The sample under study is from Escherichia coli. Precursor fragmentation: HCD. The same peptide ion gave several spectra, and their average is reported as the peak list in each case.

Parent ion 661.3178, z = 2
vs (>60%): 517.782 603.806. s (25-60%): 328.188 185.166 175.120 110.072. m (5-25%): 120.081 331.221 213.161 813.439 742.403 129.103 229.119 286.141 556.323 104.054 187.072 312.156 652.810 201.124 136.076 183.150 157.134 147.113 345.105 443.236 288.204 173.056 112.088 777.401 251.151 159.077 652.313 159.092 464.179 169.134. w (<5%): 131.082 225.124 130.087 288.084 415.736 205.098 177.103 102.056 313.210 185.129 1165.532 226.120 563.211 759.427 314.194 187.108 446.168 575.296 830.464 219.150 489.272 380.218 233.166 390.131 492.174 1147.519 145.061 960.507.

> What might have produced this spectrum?
DGDGFAWIERR [secure, 99%]

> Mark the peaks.
y1 = 175.120 | y2 = 331.221 | y5 = 759.427 | y5++ = 380.218 | y6 = 830.464 | y6++ = 415.736 | y7++ = 489.272 | y8++ = 517.782 | y9++ = 575.296 | y10++ = 603.806 | b2 = 173.056 | b3 = 288.084 | b4 = 345.105 | b5 = 492.174 | b6 = 563.211 | b10 = 1147.519 | y2-H2O = 313.210 | y2-NH3 = 314.194 | y3-NH3 = 443.236 | y4-NH3 = 556.323 | y5-NH3 = 742.403 | y6-NH3 = 813.439 | y7-NH3 = 960.507 | a2 = 145.061 | a5 = 464.179 | prec-H2O++ = 652.313 | prec-NH3++ = 652.810 | GF-CO internal = 177.103 | GF internal = 205.098 | imm. E = 102.056 | imm. R-NH3 = 112.088 | imm. F = 120.081 | imm. W = 159.092